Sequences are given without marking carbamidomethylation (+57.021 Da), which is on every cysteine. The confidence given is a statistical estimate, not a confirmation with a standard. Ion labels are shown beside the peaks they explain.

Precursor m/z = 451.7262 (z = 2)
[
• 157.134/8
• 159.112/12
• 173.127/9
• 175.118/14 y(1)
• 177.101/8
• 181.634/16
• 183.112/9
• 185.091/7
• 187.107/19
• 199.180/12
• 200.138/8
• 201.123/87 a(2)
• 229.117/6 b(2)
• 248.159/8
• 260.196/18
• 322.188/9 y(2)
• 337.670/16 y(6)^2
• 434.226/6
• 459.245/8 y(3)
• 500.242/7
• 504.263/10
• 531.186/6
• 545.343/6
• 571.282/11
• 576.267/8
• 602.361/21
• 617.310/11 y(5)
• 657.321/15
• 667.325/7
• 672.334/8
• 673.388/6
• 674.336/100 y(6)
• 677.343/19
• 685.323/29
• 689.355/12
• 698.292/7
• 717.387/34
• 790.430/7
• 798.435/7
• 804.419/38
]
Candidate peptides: {"DLGGTHFR": "98%"}
Precursor error: -3.1 ppm | Intensity explained: 39% | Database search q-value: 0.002 | Organism: Saccharomyces cerevisiae | Observed mass: 901.438 Da

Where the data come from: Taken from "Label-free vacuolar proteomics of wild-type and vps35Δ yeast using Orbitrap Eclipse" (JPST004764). The sample comes from Saccharomyces cerevisiae. Vacuole isolation from stationary-phase cells; digestion with the Preomics iST kit; label-free DDA on an Orbitrap Eclipse with FAIMS (-45/-65 V); Proteome Discoverer search against UniProt yeast, 1% FDR. Experimental condition: strain: BY4741; material: isolated vacuoles; genotype: wild type; time: stationary phase. Digest: trypsin. For these measurements the instrument was Orbitrap Eclipse and fragmentation was done by HCD.